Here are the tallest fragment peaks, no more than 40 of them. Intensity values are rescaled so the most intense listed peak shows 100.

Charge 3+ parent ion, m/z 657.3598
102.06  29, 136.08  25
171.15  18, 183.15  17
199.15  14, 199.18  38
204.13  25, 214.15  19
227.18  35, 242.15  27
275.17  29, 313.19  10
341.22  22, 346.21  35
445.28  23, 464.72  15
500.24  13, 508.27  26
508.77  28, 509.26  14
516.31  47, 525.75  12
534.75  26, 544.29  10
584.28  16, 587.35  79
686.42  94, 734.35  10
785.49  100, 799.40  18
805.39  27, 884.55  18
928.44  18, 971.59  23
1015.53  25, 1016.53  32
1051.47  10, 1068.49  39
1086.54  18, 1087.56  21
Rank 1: QIVTNGGEEASVVVAAVAAGK
Confidence in the match: 0.99
Molecular formula: C84H144N24O30
Error: +4.8 ppm
Backbone bonds with an ion: 14 of 20
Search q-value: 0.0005
Protein match: Chaperonin GroEL (groEL, P58723)
Protein positions: 453-473
Observed mass: 1969.058 Da
Ions assigned:
102.06	immonium E
171.15	VV-CO internal
199.15	VV internal
204.13	y2
214.15	a2
242.15	b2
275.17	y3
313.19	AAVA internal
341.22	b3
346.21	y4
445.28	y5
516.31	y6
587.35	y7
686.42	y8
785.49	y9
799.40	b8
884.55	y10
928.44	b9
971.59	y11
1068.49	b11-H2O

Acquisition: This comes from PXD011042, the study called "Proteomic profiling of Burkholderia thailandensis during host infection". Species listed for the study: Homo sapiens and Burkholderia thailandensis. Sample conditions: extract: total lysate (input); fraction: gel band 9. Enzyme: trypsin. The instrument was Q Exactive.